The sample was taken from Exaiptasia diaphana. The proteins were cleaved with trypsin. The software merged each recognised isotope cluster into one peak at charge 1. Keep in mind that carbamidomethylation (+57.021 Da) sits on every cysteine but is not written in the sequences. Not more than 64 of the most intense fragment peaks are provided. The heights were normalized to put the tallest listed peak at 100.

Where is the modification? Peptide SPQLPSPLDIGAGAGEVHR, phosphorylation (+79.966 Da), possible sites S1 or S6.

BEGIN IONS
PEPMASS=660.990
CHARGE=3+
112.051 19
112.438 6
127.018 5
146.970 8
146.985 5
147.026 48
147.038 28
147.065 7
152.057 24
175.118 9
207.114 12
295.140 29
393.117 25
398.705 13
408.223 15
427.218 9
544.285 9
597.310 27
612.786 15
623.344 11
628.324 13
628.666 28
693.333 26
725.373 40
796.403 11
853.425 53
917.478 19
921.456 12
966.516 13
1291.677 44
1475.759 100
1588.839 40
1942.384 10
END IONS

The site is S1, that is, S[+79.9663]PQLPSPLDIGAGAGEVHR. The assignment to S1 agrees with b3 at 393.117, y15 at 1475.759 and y16 at 1588.839, while the assignment to S6 does not.

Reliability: almost certain
Assigned peaks: y1 (175.118), y5 (597.310), y7 (725.373), y8 (796.403), y8++ (398.705), y9 (853.425), y9++ (427.218), y10 (966.516), y13 (1291.677), y15 (1475.759), y16 (1588.839), b3 (393.117), b3-H3PO4 (295.140), b4-H3PO4 (408.223), b9-H3PO4 (917.478), p-H3PO4+++ (628.324), PSPLDI internal (623.344)